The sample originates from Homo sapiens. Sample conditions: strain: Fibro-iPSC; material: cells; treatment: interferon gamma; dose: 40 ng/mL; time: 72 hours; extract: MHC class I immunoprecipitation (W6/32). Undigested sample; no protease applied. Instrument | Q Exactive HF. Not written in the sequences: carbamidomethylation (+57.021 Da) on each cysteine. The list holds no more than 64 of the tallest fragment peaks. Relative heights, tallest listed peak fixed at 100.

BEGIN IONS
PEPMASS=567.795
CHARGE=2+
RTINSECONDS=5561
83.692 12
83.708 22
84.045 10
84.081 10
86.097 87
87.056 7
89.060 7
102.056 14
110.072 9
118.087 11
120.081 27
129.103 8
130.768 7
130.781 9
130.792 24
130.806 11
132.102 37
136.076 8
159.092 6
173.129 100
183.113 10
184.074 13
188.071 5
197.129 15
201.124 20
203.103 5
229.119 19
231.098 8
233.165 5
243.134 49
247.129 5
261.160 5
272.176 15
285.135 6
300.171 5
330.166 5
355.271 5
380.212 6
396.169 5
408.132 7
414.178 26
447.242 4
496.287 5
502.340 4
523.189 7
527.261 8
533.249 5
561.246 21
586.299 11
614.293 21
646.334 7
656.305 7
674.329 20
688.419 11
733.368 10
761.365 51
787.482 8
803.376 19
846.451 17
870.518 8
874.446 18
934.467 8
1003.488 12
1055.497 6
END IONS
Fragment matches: 132.102: y1 +L; 934.467: y7; 201.124: b2 +SL; 614.293: b5 +FEH; 761.365: b6 +F; 874.446: b7 +I; 1003.488: b8 +E; 243.134: y2-H2O; 183.113: b2-H2O; 173.129: a2; 586.299: a5; 733.368: a6; 846.451: a7; 233.165: LF-CO internal; 261.160: LF internal; 285.135: HF internal; 396.169: FEH-H2O internal; 414.178: FEH internal; 527.261: LFEH internal; 561.246: FEHF internal; 84.045: immonium E-H2O; 86.097: immonium L/I; 102.056: immonium E; 110.072: immonium H; 120.081: immonium F
Top candidate: SLFEHFIEL, 99%
PTMs: none
Cleavages seen: 5 of 8
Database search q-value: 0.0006
Source protein: WD repeat and FYVE domain-containing protein 3 (WDFY3, Q8IZQ1)
Protein's organism: Homo sapiens
Observed mass: 1133.575 Da
Order not shown by the fragments: S1-L2, F3-H5
Likely interfering peptide: KLLFWVTEV [z=2] - 118.087: y1; 247.129: y2; 355.271: b3; 447.242: y4; 502.340: b4; 688.419: b5; 787.482: b6